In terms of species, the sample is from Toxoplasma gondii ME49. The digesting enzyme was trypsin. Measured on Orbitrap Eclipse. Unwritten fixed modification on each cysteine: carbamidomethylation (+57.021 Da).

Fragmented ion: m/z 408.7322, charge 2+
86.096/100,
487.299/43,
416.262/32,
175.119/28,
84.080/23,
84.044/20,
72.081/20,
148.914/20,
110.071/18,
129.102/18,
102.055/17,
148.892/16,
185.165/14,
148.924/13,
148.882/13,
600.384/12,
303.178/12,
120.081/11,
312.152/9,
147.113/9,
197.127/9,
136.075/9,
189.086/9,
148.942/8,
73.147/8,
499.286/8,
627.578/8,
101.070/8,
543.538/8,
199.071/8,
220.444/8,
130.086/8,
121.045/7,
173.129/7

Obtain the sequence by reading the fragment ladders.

Precursor m/z = 408.7322, charge = 2+, neutral mass = 815.450 Da.

The y-ion series, read from the C-terminus, with a start of 19.018 (water plus a proton):
y1 175.119: +156.101 = R
y2 303.178: +128.059 = Q
y3 416.262: +113.084 = L/I
y4 487.299: +71.037 = A
y5 600.384: +113.085 = L/I
Subtracting the last y ion from MH+: 216.07 = possibly D + T, or E + S

Together the steps give [216.07]LALQR, with each open stretch written as its mass. Read L as L or I.

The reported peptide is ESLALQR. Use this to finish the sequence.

ES accounts for the 216.07 gap (calc. 216.075).
The whole peptide comes to 815.450 Da, against 815.450 measured.

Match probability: 0.99
Fragment matches:
175.119,y1
303.178,y2
416.262,y3
487.299,y4
600.384,y5
199.071,b2-H2O
312.152,b3-H2O
102.055,a1
189.086,a2
84.044,Imm-E-H2O
86.096,Imm-L/I
101.070,Imm-Q